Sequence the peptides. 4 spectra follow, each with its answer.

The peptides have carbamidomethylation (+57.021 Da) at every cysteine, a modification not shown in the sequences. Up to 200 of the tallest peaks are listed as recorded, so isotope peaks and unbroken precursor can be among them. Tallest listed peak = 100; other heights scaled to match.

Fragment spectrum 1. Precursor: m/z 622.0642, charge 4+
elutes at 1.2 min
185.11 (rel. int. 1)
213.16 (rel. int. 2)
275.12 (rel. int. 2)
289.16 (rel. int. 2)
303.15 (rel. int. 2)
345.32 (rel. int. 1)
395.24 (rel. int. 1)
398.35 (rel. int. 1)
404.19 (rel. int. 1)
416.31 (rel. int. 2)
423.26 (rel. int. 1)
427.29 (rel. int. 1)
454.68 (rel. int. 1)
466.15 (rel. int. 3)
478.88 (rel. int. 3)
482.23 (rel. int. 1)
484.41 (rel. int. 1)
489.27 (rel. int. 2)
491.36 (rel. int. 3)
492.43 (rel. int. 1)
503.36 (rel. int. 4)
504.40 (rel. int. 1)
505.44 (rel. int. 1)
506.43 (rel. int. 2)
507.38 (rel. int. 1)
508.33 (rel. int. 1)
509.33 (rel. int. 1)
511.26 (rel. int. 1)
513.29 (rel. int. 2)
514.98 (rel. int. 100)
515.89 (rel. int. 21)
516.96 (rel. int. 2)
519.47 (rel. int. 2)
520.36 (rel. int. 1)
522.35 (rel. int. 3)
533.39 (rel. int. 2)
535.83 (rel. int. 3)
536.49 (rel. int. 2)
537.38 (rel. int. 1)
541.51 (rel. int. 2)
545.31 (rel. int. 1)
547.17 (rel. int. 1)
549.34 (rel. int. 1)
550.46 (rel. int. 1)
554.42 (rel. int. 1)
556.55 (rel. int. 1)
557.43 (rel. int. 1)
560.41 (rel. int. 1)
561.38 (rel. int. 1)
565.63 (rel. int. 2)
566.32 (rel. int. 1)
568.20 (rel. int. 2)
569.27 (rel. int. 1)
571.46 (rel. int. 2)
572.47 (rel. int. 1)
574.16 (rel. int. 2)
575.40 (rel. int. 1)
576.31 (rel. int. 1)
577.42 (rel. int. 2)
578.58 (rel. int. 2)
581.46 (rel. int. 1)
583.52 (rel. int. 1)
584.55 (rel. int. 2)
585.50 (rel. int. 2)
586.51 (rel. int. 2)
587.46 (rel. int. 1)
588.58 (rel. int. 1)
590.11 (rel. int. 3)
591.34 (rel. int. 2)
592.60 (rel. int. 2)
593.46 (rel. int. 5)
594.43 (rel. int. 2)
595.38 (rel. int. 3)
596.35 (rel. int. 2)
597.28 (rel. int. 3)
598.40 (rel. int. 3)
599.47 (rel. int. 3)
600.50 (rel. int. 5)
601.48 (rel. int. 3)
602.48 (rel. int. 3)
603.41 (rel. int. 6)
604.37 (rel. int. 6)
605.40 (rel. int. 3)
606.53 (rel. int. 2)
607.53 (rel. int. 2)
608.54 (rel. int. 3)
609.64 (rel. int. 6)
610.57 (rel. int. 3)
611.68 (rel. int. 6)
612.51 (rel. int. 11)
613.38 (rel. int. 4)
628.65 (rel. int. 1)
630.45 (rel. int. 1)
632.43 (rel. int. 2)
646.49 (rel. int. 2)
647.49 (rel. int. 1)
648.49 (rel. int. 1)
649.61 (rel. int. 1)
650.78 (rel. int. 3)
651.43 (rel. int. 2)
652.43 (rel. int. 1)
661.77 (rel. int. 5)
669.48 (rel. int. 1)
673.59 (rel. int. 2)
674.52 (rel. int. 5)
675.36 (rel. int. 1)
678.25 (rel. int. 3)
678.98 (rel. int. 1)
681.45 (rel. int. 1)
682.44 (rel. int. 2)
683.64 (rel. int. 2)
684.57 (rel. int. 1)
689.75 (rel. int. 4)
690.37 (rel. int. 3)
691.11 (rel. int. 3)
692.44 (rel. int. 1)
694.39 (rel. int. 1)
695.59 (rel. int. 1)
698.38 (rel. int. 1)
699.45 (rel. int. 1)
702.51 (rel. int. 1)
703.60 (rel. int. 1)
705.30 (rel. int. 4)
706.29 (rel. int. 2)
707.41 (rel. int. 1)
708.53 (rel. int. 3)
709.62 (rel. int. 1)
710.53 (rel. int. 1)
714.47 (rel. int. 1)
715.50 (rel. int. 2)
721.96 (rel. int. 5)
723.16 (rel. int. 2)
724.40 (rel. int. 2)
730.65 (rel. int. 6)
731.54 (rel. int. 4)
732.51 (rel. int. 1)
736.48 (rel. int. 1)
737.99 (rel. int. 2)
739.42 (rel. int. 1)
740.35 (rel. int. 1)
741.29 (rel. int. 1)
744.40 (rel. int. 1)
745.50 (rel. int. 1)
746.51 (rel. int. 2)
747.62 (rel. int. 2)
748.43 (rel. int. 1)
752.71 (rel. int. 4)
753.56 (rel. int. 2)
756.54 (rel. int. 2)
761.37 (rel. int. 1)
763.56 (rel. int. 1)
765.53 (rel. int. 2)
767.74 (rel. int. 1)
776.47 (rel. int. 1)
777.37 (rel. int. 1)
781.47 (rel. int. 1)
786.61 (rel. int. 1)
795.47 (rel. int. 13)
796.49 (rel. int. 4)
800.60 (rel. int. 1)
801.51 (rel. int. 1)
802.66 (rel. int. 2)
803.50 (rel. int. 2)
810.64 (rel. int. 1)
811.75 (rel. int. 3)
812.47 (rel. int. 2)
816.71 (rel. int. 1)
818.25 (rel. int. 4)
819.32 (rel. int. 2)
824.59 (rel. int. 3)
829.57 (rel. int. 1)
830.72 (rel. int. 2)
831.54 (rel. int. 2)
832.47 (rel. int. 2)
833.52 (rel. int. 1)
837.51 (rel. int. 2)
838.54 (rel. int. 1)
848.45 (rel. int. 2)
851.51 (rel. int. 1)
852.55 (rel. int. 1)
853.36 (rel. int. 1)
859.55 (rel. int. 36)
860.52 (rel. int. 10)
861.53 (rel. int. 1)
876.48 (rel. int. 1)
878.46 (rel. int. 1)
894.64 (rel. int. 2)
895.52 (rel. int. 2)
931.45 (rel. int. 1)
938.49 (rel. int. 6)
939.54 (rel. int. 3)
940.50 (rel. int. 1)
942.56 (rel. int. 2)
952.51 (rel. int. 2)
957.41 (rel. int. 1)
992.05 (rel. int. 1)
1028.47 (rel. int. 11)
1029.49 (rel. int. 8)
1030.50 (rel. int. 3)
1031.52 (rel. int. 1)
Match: EYHAAPALQGFGISSPEQVSAAVR
Match probability: 0.99
Calculated mass: 2484.2397 Da
Mass error: -4.8 ppm
Residues the ladder does not order: E1-H3, A4-P16, E17-Q18, S20-R24
Peak annotations: 503.36: y5, 504.40: y5+i, 602.48: y6, 859.55: y8, 860.52: y8+i, 1028.47: y21^2

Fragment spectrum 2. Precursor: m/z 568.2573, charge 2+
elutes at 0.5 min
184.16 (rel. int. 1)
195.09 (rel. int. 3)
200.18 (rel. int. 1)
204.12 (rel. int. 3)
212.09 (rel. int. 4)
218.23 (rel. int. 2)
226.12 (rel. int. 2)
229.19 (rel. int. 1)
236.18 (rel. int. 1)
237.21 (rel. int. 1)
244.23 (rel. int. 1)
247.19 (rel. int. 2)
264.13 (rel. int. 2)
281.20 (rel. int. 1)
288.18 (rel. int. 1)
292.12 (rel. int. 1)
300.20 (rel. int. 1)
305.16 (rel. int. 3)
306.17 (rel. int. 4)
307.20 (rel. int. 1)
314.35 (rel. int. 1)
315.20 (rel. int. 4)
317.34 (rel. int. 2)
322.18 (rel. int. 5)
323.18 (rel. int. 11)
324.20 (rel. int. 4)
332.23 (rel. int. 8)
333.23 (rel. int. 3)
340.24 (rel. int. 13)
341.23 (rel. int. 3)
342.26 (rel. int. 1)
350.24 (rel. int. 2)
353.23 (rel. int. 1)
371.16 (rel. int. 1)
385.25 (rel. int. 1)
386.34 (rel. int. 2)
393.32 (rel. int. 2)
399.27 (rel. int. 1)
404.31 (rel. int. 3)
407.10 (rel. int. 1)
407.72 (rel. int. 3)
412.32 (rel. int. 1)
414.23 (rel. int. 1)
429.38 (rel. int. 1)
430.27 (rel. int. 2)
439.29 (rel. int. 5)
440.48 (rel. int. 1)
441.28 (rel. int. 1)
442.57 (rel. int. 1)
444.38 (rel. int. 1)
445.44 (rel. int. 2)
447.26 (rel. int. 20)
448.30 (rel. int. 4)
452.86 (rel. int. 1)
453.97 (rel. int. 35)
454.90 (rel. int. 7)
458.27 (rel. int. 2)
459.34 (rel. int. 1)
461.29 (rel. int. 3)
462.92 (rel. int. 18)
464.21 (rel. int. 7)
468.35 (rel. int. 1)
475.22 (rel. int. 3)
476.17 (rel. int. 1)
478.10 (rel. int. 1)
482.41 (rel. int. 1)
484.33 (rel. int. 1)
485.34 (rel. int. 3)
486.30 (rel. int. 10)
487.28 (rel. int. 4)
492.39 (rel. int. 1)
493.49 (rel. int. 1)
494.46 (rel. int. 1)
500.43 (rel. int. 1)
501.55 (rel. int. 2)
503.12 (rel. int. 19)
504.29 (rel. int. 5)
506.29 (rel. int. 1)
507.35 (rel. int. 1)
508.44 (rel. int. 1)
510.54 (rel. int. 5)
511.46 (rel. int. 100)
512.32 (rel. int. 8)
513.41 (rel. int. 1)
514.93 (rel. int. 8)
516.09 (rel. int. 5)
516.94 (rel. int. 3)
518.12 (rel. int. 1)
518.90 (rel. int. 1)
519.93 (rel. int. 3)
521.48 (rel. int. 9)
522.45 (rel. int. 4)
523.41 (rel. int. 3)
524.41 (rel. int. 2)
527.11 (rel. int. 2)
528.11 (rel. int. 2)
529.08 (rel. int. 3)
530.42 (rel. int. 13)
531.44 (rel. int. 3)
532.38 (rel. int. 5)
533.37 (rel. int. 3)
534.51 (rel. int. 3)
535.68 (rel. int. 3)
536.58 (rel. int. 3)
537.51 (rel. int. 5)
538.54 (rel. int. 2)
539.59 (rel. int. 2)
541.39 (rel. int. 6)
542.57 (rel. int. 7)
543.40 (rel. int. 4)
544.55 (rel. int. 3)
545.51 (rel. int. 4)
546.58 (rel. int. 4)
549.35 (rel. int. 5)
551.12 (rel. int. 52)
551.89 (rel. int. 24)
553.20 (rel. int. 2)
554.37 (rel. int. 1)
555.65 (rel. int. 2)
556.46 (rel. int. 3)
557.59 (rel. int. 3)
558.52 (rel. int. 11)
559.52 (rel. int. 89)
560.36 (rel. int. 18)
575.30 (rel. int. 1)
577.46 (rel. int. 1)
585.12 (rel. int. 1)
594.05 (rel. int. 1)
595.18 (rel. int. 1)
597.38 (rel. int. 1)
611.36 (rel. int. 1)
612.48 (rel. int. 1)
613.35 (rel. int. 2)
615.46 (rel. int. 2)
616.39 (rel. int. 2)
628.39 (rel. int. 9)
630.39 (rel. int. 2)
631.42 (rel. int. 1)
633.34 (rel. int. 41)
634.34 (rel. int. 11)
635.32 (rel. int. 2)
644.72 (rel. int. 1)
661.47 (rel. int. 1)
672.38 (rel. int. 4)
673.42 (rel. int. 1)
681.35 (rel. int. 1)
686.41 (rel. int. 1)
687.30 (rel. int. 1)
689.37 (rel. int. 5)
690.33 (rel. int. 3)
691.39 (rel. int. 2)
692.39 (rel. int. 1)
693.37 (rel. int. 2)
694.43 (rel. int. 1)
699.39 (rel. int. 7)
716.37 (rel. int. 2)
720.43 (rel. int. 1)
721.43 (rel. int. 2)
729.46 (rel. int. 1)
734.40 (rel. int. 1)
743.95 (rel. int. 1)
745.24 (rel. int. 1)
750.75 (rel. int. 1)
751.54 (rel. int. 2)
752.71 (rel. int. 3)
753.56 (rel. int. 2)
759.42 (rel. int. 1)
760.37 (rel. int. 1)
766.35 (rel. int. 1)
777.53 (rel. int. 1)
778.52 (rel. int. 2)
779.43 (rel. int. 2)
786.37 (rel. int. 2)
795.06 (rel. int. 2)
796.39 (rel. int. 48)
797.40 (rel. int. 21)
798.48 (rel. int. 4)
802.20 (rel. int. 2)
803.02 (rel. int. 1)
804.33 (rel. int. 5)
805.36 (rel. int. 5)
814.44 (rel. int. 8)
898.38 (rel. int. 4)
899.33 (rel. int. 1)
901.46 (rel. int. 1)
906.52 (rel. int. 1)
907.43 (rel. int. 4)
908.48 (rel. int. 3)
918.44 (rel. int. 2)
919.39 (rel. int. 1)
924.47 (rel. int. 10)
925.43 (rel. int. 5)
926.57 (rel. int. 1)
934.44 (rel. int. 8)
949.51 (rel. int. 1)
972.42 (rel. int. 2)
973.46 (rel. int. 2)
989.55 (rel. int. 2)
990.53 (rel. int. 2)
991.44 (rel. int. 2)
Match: NPQYWDNAK
Match probability: 0.99
Calculated mass: 1134.5094 Da
Mass error: -8.2 ppm
Residues the ladder does not order: A8-K9
Peak annotations: 195.09: b2-NH3, 212.09: b2, 218.23: y2, 315.20: y3-NH3, 322.18: b3-H2O, 323.18: b3-NH3, 332.23: y3, 340.24: b3, 447.26: y4, 448.30: y4+i, 453.97: y7-H2O^2, 462.92: y7^2, 485.34: b4-H2O, 486.30: b4-NH3, 487.28: b4-NH3+i, 503.12: b4, 504.29: b4+i, 511.46: y8^2, 559.52: p-H2O^2, 633.34: y5, 634.34: y5+i, 672.38: b5-NH3, 673.42: b5-NH3+i, 689.37: b5, 786.37: b6-H2O, 796.39: y6, 797.40: y6+i, 804.33: b6, 907.43: y7-NH3, 908.48: y7-NH3+i, 924.47: y7, 925.43: y7+i, 972.42: b8-NH3, 973.46: b8-NH3+i

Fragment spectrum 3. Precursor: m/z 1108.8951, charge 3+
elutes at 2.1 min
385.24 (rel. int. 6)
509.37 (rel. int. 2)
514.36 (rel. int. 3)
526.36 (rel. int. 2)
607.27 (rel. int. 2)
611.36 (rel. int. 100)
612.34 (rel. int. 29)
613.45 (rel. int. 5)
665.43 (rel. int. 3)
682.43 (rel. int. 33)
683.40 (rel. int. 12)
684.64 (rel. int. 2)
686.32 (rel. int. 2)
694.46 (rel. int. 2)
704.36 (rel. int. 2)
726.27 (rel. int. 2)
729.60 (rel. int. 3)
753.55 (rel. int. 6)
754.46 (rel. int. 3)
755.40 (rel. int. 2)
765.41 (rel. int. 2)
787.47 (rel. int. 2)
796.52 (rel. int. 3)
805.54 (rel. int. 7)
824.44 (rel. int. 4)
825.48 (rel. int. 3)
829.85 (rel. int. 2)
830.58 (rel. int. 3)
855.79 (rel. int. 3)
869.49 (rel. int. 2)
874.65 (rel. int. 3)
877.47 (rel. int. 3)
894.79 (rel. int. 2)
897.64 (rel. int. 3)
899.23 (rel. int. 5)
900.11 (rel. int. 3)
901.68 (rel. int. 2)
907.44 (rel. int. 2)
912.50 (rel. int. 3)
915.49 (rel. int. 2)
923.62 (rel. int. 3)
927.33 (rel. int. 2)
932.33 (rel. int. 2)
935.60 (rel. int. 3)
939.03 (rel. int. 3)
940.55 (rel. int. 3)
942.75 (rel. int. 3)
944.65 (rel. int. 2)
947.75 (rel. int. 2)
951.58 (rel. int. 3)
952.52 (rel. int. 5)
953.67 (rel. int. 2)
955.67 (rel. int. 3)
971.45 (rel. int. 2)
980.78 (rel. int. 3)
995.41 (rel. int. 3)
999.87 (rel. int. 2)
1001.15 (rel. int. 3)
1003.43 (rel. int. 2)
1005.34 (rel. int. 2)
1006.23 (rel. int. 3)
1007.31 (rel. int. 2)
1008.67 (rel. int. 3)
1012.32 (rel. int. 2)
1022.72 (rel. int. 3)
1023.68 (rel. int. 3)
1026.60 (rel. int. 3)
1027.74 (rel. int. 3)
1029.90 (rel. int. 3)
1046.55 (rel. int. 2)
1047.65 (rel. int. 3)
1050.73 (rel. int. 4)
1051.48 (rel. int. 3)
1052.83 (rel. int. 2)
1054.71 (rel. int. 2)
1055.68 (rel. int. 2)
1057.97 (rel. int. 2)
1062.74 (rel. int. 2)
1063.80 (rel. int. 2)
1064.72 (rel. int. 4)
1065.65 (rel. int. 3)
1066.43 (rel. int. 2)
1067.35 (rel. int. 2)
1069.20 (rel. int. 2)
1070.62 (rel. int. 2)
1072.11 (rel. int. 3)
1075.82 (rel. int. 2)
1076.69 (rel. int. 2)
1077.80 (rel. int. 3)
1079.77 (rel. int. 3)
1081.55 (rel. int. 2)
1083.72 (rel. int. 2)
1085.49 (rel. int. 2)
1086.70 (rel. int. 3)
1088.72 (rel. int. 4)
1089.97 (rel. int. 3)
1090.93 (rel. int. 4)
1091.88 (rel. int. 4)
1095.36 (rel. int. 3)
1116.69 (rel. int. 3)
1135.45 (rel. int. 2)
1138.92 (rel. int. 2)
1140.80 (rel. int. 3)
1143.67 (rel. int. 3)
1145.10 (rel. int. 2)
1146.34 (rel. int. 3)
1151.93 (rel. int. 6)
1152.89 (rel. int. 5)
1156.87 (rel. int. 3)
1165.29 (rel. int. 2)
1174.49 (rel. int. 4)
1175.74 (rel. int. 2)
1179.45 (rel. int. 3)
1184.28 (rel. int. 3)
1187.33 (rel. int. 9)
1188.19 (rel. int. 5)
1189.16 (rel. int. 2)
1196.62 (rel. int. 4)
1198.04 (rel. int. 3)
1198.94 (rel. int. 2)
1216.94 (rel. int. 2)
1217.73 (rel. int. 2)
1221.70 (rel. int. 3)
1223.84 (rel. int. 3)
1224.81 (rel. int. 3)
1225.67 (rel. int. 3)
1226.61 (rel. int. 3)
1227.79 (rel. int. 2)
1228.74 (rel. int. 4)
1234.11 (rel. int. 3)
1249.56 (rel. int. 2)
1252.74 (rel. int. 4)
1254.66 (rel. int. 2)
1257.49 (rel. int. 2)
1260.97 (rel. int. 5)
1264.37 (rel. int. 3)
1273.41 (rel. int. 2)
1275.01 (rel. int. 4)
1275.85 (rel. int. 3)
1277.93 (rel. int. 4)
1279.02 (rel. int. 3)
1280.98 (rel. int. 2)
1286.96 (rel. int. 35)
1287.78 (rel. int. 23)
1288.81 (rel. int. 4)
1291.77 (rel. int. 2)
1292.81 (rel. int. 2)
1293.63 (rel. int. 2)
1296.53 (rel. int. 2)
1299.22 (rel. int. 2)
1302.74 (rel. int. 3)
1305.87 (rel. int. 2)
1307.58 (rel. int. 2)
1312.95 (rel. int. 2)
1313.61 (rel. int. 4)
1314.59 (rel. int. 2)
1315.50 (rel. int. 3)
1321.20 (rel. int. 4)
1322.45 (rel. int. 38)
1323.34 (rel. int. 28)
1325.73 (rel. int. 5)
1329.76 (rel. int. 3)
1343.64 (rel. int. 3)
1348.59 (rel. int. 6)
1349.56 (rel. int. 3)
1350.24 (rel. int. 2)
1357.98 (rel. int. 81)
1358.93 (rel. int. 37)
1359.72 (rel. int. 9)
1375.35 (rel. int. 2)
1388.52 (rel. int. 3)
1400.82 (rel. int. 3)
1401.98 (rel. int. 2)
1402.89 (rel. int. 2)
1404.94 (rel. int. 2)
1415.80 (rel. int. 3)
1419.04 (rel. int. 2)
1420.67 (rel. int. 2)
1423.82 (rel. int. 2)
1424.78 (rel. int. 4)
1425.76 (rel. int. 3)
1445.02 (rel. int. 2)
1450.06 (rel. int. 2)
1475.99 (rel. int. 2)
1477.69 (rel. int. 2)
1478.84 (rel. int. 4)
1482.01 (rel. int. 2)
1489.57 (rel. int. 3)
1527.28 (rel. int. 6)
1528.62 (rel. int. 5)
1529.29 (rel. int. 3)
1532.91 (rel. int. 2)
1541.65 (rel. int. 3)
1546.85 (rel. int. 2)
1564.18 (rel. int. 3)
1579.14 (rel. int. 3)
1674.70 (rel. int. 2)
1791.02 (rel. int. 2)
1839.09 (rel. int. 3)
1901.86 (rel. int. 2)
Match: ELWAGM[Oxidation]TPPLLSSFEIEALEAAQAAAPELPR
Match probability: 0.90
Calculated mass: 3323.6748 Da
Mass error: -3.4 ppm
Residues the ladder does not order: E1-M6, T7-L11, S12-F14, E15-A21, L29-R31
Peak annotations: 385.24: y3, 514.36: y4, 611.36: y5, 612.34: y5+i, 682.43: y6, 683.40: y6+i, 704.36: b6, 753.55: y7, 754.46: y7+i, 824.44: y8, 952.52: y9, 953.67: y9+i, 1023.68: y10, 1187.33: b22^2, 1225.67: b11, 1226.61: b11+i, 1286.96: b24^2, 1322.45: b25^2, 1357.98: b26^2, 1546.85: b14

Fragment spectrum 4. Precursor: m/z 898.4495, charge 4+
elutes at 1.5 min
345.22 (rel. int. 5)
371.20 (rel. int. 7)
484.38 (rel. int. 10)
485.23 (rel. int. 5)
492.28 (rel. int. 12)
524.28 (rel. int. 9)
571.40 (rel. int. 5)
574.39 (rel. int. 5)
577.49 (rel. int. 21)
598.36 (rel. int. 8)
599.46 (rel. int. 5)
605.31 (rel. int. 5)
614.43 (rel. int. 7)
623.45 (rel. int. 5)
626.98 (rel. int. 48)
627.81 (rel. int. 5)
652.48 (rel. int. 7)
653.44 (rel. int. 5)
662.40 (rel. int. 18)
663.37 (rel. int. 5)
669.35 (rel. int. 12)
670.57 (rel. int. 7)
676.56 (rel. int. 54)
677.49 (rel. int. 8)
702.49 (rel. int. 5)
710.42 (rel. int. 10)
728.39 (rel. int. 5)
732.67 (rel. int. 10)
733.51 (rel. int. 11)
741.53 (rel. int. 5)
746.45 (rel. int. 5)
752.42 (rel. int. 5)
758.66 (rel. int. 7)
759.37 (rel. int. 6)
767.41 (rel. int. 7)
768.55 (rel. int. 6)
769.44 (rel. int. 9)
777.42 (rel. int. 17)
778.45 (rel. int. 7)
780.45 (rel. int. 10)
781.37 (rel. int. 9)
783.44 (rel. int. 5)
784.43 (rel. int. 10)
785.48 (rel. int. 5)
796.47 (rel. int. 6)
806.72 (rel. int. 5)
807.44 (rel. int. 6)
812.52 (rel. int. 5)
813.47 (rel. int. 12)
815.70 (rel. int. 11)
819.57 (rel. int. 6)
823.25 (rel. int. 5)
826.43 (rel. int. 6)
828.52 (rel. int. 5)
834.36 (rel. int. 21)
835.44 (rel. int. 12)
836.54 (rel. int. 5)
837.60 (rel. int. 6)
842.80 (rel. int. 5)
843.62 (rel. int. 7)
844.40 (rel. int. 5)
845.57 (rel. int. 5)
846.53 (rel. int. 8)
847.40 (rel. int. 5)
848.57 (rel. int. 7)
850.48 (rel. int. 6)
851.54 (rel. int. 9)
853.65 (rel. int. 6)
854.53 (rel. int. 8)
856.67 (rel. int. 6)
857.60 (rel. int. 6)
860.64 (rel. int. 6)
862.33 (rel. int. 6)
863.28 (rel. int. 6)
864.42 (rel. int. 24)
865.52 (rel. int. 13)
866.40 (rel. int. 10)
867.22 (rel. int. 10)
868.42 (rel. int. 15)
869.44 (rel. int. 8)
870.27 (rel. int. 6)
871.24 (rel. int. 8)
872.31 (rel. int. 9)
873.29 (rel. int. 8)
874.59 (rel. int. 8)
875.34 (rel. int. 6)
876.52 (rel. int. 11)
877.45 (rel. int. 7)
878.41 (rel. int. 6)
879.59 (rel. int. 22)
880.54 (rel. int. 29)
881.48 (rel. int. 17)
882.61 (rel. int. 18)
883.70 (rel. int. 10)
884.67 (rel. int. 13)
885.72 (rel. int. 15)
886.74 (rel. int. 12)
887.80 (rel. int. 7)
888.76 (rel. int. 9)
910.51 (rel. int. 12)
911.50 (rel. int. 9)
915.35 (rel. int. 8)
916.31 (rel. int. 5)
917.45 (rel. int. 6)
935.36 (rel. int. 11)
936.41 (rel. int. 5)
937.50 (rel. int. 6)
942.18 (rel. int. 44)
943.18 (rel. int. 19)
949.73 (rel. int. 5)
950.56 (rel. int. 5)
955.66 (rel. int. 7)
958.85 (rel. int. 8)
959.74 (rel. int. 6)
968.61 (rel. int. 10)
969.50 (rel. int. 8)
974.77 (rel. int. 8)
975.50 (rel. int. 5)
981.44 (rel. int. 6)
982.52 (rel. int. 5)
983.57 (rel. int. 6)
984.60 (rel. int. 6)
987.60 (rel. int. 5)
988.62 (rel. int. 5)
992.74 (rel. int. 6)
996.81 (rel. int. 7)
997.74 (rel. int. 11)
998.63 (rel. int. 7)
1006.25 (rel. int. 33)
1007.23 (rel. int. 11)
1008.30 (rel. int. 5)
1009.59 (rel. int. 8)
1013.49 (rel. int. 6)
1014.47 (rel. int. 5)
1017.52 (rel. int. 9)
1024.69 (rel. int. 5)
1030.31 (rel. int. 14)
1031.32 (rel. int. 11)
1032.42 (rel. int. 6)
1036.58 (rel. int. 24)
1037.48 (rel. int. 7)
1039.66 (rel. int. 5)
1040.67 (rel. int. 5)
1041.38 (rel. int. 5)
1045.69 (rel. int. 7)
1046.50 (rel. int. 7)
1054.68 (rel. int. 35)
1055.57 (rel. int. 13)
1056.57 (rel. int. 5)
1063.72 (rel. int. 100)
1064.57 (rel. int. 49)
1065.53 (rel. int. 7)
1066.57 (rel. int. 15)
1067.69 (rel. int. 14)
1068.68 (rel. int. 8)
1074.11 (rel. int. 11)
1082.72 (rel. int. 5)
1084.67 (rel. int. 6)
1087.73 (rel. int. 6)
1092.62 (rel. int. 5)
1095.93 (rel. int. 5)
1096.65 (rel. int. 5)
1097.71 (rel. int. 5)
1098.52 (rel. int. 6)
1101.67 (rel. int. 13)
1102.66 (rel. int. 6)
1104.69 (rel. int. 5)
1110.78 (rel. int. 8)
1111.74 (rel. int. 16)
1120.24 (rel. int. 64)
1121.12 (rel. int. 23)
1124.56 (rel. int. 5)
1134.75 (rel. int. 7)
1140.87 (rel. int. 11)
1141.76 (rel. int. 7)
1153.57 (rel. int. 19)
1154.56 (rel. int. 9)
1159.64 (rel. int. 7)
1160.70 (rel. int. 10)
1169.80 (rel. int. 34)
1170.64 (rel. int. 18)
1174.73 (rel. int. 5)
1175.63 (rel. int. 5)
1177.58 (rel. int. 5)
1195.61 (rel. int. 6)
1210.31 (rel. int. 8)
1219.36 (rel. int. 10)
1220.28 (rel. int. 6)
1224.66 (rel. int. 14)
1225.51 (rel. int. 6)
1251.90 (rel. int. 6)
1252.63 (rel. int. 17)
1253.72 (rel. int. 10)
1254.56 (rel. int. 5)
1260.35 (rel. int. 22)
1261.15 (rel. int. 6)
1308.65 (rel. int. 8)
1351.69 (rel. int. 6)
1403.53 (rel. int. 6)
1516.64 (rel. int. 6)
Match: AVEAINAGQEAVVVLDQTPFYAESGGQVGDKGELK with an M+1 precursor
Match probability: 0.85
Alternative assignments: AVEAIDAGQEAVVVLDQTPFYAESGGQVGDKGELK (0.05)
The fragments do not clearly separate these candidates.
Calculated mass: 3588.7948 Da
Residues the ladder does not order: A1-A4, G8-E10, A11-V12, T18-F20, Y21-V28, G29-D30, K31-K35
Peak annotations (first sequence): 484.38: b5, 574.39: y5, 598.36: b6, 626.98: b13^2, 669.35: b7, 676.56: b14^2, 746.45: y7, 769.44: y15^2, 942.18: y18^2, 983.57: b10, 1006.25: y19^2, 1036.58: b11-H2O or y30^3, 1054.68: b11 or y20-H2O^2, 1063.72: y20^2, 1074.11: y31^3, 1120.24: y21^2, 1153.57: b12, 1154.56: b12+i, 1169.80: y22^2, 1219.36: y23^2, 1252.63: b13, 1253.72: b13+i, 1351.69: b14

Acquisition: Proteolysis: trypsin. Acquisition instrument: LTQ Orbitrap Velos. The fragment scans are low resolution (about ±0.5 m/z).